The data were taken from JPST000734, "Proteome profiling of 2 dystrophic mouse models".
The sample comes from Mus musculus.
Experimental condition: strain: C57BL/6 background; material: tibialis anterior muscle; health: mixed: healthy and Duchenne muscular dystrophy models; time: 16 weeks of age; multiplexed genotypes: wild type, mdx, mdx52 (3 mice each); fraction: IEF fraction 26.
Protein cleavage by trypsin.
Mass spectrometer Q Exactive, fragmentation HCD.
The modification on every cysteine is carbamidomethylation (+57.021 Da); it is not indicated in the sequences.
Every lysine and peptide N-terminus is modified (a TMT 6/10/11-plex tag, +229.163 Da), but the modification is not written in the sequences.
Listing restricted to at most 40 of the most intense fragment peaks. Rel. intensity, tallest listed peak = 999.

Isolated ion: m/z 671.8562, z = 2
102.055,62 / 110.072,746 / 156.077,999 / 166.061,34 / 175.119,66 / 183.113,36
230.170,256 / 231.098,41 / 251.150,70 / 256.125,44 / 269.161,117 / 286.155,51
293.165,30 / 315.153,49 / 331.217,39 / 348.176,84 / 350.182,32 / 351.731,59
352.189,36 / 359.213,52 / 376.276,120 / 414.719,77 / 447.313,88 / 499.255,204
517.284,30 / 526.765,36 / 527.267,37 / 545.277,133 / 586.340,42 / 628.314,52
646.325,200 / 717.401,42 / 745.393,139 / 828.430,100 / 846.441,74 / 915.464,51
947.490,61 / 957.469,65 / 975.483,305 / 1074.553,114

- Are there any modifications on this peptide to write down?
  No reportable modification.

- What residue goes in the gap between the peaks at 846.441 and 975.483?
  A gap of 129.042 fits glutamate (E), residue mass 129.043.

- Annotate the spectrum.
  102.055 -> Imm-E, 110.072 -> Imm-H, 156.077 -> y1, 230.170 -> intact tag, 231.098 -> ET internal, 251.150 -> y2-H2O, 269.161 -> y2, 331.217 -> a1, 359.213 -> b1, 517.284 -> a3, 527.267 -> b3-H2O, 545.277 -> b3, 628.314 -> b4-H2O, 646.325 -> b4, 717.401 -> a5, 745.393 -> b5, 828.430 -> b6-H2O, 846.441 -> b6, 947.490 -> a7, 957.469 -> b7-H2O, 975.483 -> b7, 1074.553 -> b8

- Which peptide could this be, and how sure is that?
  EGETVTEVIH (very high)